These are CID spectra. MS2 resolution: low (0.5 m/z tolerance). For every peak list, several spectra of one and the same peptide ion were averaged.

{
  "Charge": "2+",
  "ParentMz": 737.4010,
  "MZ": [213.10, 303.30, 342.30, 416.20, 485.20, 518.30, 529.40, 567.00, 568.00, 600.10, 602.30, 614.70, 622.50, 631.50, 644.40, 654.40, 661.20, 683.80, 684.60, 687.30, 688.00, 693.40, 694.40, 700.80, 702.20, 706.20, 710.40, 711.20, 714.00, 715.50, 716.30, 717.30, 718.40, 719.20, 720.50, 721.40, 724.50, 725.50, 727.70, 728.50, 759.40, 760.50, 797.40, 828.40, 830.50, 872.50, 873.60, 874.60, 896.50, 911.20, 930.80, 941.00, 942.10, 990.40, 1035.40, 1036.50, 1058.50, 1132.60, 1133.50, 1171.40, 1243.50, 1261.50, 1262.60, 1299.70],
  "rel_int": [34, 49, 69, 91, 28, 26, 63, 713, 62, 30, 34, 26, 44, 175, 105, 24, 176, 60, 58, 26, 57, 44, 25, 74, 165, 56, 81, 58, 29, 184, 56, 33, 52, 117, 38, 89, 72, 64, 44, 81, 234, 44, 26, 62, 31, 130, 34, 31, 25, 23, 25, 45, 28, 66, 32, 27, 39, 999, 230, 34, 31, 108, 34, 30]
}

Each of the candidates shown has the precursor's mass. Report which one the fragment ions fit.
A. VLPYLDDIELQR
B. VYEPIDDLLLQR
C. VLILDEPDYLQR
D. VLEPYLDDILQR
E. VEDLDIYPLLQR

D (VLEPYLDDILQR).

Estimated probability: 0.99
Peak identities:
ion	m/z
b2	213.10
y2	303.30
b3	342.30
y3	416.20
y8^2	518.30
y4	529.40
y9^2	567.00
b5	602.30
y10^2	631.50
y5	644.40
y11^2	688.00
b6	715.50
prec-H2O^2	728.50
y6	759.40
y6 M+1	760.50
b7	830.50
y7	872.50
y7 M+1	873.60
b9	1058.50
y9	1132.60
y9 M+1	1133.50
y10	1261.50
y10 M+1	1262.60
b11	1299.70